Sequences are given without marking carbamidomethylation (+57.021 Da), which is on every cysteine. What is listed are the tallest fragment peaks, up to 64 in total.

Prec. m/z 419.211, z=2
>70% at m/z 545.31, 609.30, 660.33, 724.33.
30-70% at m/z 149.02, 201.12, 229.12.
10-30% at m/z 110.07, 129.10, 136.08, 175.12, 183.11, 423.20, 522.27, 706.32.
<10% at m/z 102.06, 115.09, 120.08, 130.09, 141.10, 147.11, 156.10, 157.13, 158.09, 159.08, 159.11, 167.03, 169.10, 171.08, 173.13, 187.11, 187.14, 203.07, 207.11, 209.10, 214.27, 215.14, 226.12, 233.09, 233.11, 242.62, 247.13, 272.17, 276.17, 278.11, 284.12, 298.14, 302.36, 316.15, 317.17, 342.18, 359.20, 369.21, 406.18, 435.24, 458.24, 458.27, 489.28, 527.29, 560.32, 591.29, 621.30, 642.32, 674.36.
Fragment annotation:
158.09: y1-17
159.11: int(SV-28)
169.10: int(SV-18)
175.12: y1
187.11: int(SV)
201.12: a2
203.07: int(DS)
229.12: b2
276.17: y2
298.14: b3-18
316.15: b3
359.20: y3-64
406.18: y3-17
423.20: y3
458.27: y4-64
522.27: y4
545.31: y5-64
591.29: y5-18
609.30: y5
660.33: y6-64
706.32: y6-18
724.33: y6
Top hit: IDSVM(+15.99)TR
Posterior probability: 99%
Formula: C33H60N10O13S
Monoisotopic mass: 836.4062 Da
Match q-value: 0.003
Taxon: Legionella pneumophila
Measured neutral mass: 836.407 Da
Cleavage: one end was not made by the enzyme
Order taken from the database: none

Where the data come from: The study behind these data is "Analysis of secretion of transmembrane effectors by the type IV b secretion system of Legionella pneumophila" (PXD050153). Species sampled: Legionella pneumophila. Proteolysis was carried out with trypsin. Recorded with HCD fragmentation (instrument: Q Exactive).